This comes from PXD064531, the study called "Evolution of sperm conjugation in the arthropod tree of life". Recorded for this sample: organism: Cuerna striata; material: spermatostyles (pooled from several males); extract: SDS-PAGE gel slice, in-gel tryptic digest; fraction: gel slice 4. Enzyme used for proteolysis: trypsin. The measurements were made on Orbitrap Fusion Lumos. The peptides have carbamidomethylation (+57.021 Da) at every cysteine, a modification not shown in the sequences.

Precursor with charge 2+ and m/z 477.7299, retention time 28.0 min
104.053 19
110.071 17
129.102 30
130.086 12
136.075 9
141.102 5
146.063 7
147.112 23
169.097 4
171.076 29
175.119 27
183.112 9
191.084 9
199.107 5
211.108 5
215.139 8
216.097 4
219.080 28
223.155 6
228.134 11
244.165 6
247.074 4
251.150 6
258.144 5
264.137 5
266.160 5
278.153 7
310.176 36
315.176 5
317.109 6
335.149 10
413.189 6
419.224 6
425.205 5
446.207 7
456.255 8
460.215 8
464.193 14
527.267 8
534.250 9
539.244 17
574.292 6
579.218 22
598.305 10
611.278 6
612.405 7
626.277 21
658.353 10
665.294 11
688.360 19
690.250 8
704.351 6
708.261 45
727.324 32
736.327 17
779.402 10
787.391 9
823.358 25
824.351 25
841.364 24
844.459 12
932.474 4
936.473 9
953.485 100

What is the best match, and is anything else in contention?
1) INTSGGDYK [confident, 99%]

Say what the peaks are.
y2+ (310.176), y7+ (727.324), y1-H2O+ (129.102), y8-H2O+ (823.358), y8+ (841.364), y1+ (147.112), y6+ (626.277), y5+ (539.244), y1-NH3+ (130.086), b2+ (228.134), Y immonium (136.075), internal-SGGD (317.109), b2-NH3+ (211.108), y3+ (425.205)
Probably mixed in: MSAMDNASK, 2+, precursor 477.70. Ions: b2+ (219.080), y4+ (419.224), y5+ (534.250), y6+ (665.294), y7+ (736.327)